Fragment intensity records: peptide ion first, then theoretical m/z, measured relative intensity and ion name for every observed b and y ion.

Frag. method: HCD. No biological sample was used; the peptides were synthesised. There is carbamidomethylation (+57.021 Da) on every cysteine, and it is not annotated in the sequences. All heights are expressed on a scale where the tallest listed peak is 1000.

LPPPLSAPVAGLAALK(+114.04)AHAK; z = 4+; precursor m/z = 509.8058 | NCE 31
147.113/80 [y1]
211.144/160 [b2]
218.150/120 [y2]
308.197/100 [b3]
334.696/30 [y5++]
355.209/140 [y3]
391.238/110 [y6++]
405.250/360 [b4]
426.246/240 [y4]
426.756/120 [y7++]
454.273/930 [y13+++]
462.275/260 [y8++]
477.953/20 [y14+++]
518.334/140 [b5]
518.817/110 [y9++]
547.327/410 [y10++]
577.009/30 [y17+++]
582.846/1000 [y11++]
605.366/170 [b6]
609.360/160 [y18+++]
632.380/330 [y12++]
641.711/10 [y19+++]
668.384/400 [y5]
676.403/750 [b7]
680.907/880 [y13++]
716.425/50 [y14++]
759.941/50 [y15++]
773.456/20 [b8]
781.468/290 [y6]
852.505/350 [y7]
865.010/20 [y17++]
872.524/100 [b9]
923.542/290 [y8]
1000.583/30 [b11]
1036.626/30 [y9]
1093.648/80 [y10]
1164.685/90 [y11]

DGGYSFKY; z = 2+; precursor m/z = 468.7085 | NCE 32
173.056/810 [b2]
182.081/500 [y1]
230.077/510 [b3]
310.176/1000 [y2]
354.174/80 [y5++]
393.140/50 [b4]
457.245/250 [y3]
480.173/50 [b5]
544.277/770 [y4]
707.340/190 [y5]
764.361/220 [y6]
821.383/80 [y7]

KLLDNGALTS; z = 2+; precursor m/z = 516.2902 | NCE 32
106.050/310 [y1]
207.098/840 [y2]
242.186/60 [b2]
321.184/50 [b6++]
355.270/70 [b3]
356.703/60 [b7++]
463.769/120 [b9++]
470.297/130 [b4]
641.362/290 [b6]
712.399/1000 [b7]
825.483/860 [b8]
926.531/60 [b9]

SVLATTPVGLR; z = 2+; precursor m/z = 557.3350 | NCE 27
175.119/30 [y1]
187.108/760 [b2]
271.176/70 [y5++]
300.192/540 [b3]
345.224/40 [y3]
371.229/170 [b4]
372.224/50 [y7++]
444.293/20 [y4]
464.285/100 [y9++]
472.277/30 [b5]
541.346/760 [y5]
573.324/10 [b6]
642.393/400 [y6]
743.441/1000 [y7]
814.478/910 [y8]
927.562/630 [y9]

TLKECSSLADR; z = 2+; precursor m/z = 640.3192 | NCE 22
175.119/110 [y1]
215.139/70 [b2]
290.146/10 [y2]
343.234/80 [b3]
361.183/40 [y3]
472.277/130 [b4]
474.267/30 [y4]
533.253/1000 [y9++]
561.299/50 [y5]
589.795/90 [y10++]
632.307/90 [b5]
648.331/120 [y6]
719.339/10 [b6]
808.362/210 [y7]
937.404/420 [y8]
1065.499/170 [y9]
1105.519/80 [b10]

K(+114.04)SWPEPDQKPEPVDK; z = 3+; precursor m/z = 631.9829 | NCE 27
147.113/120 [y1]
262.140/200 [y2]
330.177/250 [b2]
342.682/50 [y6++]
361.208/30 [y3]
406.729/70 [y7++]
458.261/350 [y4]
470.759/140 [y8++]
516.257/590 [b3]
528.272/30 [y9++]
576.798/770 [y10++]
587.304/20 [y5]
613.309/290 [b4]
641.320/40 [y11++]
684.356/890 [y6]
689.846/1000 [y12++]
718.844/60 [b11++]
742.352/320 [b5]
782.886/730 [y13++]
812.451/90 [y7]
816.904/40 [b13++]
826.402/170 [y14++]
874.418/50 [b14++]
940.510/80 [y8]
954.432/160 [b7]
1055.537/50 [y9]
1082.490/90 [b8]
1152.589/240 [y10]
1378.685/50 [y12]

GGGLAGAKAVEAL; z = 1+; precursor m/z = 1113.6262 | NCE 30
285.156/60 [b4]
356.193/140 [b5]
413.214/140 [b6]
484.251/290 [b7]
612.346/210 [b8]
630.382/250 [y6]
683.383/1000 [b9]
701.419/50 [y7]
758.441/130 [y8]
782.452/880 [b10]
829.478/70 [y9]
911.495/470 [b11]
982.532/320 [b12]

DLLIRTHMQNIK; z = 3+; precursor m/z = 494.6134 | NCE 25
147.113/40 [y1]
229.118/200 [b2]
342.202/40 [b3]
425.251/30 [b7++]
502.298/20 [y4]
514.277/80 [y8++]
554.800/30 [b9++]
570.819/410 [y9++]
611.822/80 [b10++]
627.361/1000 [y10++]
633.339/50 [y5]
668.364/30 [b11++]

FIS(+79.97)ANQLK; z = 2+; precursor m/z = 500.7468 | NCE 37
147.113/1000 [y1]
260.197/830 [y2]
261.160/340 [b2]
388.255/650 [y3]
428.158/110 [b3]
502.298/850 [y4]
573.336/770 [y5]
740.334/730 [y6]

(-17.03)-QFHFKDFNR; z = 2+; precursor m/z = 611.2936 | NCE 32
175.119/230 [y1]
289.162/60 [y2]
396.167/1000 [b3]
413.714/20 [y6++]
436.230/430 [y3]
482.243/400 [y7++]
543.235/180 [b4]
551.257/430 [y4]
555.778/10 [y8++]
671.330/70 [b5]
679.352/590 [y5]
786.357/100 [b6]
826.421/660 [y6]
933.425/20 [b7]
963.480/20 [y7]
1047.468/30 [b8]

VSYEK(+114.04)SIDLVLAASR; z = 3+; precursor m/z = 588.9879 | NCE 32
175.119/60 [y1]
187.108/100 [b2]
259.158/40 [y5++]
262.151/50 [y2]
333.188/200 [y3]
350.171/10 [b3]
404.225/610 [y4]
479.214/30 [b4]
517.309/1000 [y5]
518.751/50 [b8++]
575.293/20 [b9++]
616.378/320 [y6]
643.875/20 [y11++]
708.396/10 [y12++]
721.352/50 [b5]
729.462/110 [y7]
789.928/10 [y13++]
808.384/40 [b6]
833.444/10 [y14++]
844.489/210 [y8]
921.468/20 [b7]
957.573/40 [y9]
1036.495/140 [b8]
1044.605/80 [y10]
1149.579/120 [b9]
1248.647/30 [b10]
1286.743/10 [y11]

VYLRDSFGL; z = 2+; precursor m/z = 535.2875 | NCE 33
132.102/290 [y1]
189.123/360 [y2]
263.139/140 [b2]
336.192/20 [y3]
532.324/40 [b4]
647.351/50 [b5]
694.352/220 [y6]
734.383/230 [b6]
807.436/1000 [y7]
881.452/310 [b7]
938.473/440 [b8]
970.499/530 [y8]

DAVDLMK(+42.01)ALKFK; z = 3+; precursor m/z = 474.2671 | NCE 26
147.113/70 [y1]
187.071/380 [b2]
286.140/30 [b3]
294.181/100 [y2]
388.755/20 [y6++]
422.276/70 [y3]
454.275/150 [y7++]
510.817/260 [y8++]
535.360/50 [y4]
568.331/1000 [y9++]
606.397/90 [y5]
617.865/930 [y10++]
653.384/30 [y11++]
776.503/110 [y6]
907.543/130 [y7]
1020.627/20 [y8]

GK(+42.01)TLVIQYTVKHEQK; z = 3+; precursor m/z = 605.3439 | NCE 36
147.113/400 [y1]
228.134/1000 [b2]
275.171/110 [y2]
329.182/500 [b3]
404.214/80 [y3]
541.273/650 [y4]
580.807/100 [y9++]
637.349/280 [y10++]
669.368/450 [y5]
686.883/300 [y11++]
743.425/120 [y12++]
768.436/350 [y6]
793.949/90 [y13++]
869.484/460 [y7]
1032.547/780 [y8]
1160.606/350 [y9]
1273.690/360 [y10]
1372.758/70 [y11]